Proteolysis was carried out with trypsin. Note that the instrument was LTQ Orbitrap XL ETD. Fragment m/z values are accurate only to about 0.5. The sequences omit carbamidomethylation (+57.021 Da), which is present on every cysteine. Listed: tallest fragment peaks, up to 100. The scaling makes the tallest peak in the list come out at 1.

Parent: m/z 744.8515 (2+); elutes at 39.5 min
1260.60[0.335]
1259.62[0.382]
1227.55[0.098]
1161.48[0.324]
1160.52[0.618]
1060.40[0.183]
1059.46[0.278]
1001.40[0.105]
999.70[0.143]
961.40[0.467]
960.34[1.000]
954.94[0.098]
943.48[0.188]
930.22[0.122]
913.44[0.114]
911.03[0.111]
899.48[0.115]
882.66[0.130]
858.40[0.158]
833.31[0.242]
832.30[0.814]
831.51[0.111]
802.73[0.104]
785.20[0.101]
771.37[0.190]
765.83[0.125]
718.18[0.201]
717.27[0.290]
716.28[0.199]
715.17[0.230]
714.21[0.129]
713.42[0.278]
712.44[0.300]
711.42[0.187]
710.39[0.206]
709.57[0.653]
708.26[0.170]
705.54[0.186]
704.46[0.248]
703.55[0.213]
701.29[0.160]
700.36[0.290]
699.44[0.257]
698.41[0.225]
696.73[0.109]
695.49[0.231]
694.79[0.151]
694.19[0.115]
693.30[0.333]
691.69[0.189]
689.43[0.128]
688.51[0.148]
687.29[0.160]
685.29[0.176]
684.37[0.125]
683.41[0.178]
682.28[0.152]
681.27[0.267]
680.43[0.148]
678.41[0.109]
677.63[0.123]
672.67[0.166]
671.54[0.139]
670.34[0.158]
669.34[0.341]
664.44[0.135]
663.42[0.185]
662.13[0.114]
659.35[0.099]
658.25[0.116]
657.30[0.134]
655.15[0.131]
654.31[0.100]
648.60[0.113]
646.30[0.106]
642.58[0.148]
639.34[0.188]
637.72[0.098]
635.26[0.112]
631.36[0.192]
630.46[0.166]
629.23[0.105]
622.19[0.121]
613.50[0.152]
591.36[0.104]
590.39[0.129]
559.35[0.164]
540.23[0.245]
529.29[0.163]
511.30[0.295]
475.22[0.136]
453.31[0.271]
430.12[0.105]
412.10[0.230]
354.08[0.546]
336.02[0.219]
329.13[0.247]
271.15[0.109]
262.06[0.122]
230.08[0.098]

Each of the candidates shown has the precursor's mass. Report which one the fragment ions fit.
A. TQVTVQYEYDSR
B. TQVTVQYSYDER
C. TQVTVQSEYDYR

TQVTVQYEYDSR, candidate A. b and y ions matched: 16 for A, 13 for B and 13 for C.

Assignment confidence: 0.99
Peak annotations:
mz,ion
230.08,b2
262.06,y2
329.13,b3
430.12,b4
511.30,b5-H2O
529.29,b5
540.23,y4
630.46,y10++
639.34,b6-H2O
657.30,b6
669.34,y5
670.34,y5 isotope
832.30,y6
833.31,y6 isotope
960.34,y7
961.40,y7 isotope
1059.46,y8
1060.40,y8 isotope
1160.52,y9
1161.48,y9 isotope
1227.55,b10
1259.62,y10
1260.60,y10 isotope